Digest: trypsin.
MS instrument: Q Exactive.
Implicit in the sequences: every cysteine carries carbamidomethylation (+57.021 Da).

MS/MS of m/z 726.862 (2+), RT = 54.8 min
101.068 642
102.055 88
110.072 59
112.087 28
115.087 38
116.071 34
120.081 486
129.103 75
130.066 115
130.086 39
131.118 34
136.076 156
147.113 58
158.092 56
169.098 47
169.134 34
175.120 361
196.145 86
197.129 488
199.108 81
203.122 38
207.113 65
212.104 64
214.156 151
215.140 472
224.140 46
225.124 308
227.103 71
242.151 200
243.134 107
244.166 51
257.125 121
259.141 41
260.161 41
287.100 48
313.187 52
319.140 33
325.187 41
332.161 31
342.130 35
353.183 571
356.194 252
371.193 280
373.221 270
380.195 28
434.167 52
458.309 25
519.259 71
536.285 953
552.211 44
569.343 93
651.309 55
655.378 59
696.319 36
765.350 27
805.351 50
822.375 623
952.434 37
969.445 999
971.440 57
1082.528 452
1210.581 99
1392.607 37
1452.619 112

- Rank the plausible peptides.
  ELQIFGNDYPTR
Conf.: 0.99

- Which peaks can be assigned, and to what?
  a1 = 102.055 | Imm-R-NH3 = 112.087 | Imm-F = 120.081 | Imm-Y = 136.076 | y1-NH3 = 158.092 | y1 = 175.120 | int. PT = 199.108 | int. LQ-CO = 214.156 | a2 = 215.140 | b2-H2O = 225.124 | int. LQ = 242.151 | b2 = 243.134 | y2-NH3 = 259.141 | int. GND = 287.100 | int. FGN = 319.140 | b3-H2O = 353.183 | y3-NH3 = 356.194 | b3 = 371.193 | y3 = 373.221 | int. FGND = 434.167 | y4-NH3 = 519.259 | y4 = 536.285 | y5 = 651.309 | y6 = 765.350 | y7-NH3 = 805.351 | y7 = 822.375 | y8 = 969.445 | y9 = 1082.528 | y10 = 1210.581

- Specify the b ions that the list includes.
  b2 and b3.

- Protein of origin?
  UDP-glucose 4-epimerase (HMPREF9195_00895, A0AA87TFC4, Treponema medium), residues 203 to 214.